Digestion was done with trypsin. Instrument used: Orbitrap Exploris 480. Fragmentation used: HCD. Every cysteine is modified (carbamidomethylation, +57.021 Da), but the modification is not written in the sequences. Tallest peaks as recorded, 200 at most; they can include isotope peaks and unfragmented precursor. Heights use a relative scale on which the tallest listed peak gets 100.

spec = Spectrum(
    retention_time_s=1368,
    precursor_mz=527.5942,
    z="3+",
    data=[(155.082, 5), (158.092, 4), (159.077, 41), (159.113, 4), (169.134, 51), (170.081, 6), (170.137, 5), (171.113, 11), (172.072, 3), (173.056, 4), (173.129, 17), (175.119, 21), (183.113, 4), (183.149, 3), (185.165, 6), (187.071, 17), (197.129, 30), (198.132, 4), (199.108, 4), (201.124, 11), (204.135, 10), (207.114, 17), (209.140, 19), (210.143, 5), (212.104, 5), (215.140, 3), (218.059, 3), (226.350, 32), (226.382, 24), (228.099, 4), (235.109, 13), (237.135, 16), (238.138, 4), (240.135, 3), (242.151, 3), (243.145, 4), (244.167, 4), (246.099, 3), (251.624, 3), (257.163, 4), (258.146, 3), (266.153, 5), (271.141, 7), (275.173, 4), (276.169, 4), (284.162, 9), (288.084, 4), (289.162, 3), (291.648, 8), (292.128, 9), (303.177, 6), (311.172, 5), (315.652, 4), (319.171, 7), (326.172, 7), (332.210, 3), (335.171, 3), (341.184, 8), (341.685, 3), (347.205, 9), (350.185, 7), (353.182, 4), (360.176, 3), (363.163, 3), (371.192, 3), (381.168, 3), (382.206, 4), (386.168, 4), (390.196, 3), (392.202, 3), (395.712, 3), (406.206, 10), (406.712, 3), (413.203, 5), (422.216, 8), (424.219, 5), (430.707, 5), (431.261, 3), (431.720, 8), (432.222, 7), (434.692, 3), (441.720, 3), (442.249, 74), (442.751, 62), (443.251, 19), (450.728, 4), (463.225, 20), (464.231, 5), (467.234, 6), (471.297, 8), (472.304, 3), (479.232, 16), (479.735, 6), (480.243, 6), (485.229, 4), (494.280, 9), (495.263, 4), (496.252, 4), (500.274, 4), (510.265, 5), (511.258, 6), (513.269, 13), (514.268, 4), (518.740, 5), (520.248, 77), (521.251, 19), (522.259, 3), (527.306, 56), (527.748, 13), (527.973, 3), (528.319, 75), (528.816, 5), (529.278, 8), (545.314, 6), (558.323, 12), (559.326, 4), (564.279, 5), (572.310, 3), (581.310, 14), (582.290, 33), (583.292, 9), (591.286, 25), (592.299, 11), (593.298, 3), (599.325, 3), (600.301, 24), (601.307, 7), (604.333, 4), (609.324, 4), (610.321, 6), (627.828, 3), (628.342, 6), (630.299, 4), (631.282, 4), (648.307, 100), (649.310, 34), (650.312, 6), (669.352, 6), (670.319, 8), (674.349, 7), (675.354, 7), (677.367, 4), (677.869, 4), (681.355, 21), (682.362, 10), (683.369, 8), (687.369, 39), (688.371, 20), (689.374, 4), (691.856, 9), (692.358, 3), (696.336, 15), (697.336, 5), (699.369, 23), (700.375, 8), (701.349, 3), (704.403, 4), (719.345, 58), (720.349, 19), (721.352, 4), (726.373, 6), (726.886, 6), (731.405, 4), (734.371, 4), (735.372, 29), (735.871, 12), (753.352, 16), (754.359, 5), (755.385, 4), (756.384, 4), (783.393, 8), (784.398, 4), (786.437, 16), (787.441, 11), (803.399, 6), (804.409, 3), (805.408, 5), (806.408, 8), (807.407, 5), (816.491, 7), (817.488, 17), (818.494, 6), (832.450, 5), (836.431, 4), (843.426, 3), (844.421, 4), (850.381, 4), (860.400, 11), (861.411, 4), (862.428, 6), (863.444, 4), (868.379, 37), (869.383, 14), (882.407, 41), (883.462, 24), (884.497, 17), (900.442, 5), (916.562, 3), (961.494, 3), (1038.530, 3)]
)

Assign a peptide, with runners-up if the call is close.
PVSSAASVYAGAGGSGSR (prob. 99%)

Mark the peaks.
648.307: y8
520.248: y6
719.345: y9
169.134: a2
882.407: y10
649.310: y8 13C
582.290: b7-H2O
197.129: b2
591.286: y7
600.301: b7
699.369: b8
175.119: y1
681.355: b8-H2O
463.225: y5
521.251: y6 13C
720.349: y9 13C
513.269: b6
682.362: b8-H2O 13C
406.206: y4
284.162: b3
583.292: b7-H2O 13C
292.128: internal YAG
683.369: b8-H2O 13C2
700.375: b8 13C
319.171: y3
601.307: b7 13C
862.428: b9
650.312: y8 13C2
170.137: a2 13C
266.153: b3-H2O
464.231: y5 13C
424.219: b5-H2O
844.421: b9-H2O
514.268: b6 13C
158.092: y1-NH3
495.263: b6-H2O
630.299: y8-H2O
631.282: y8-NH3
721.352: y9 13C2
315.652: y8-H2O^2
353.182: b4-H2O
198.132: b2 13C
258.146: internal ASV
360.176: y9^2
371.192: b4
251.624: y6-H2O^2
240.135: internal ASV-H2O
522.259: y6 13C2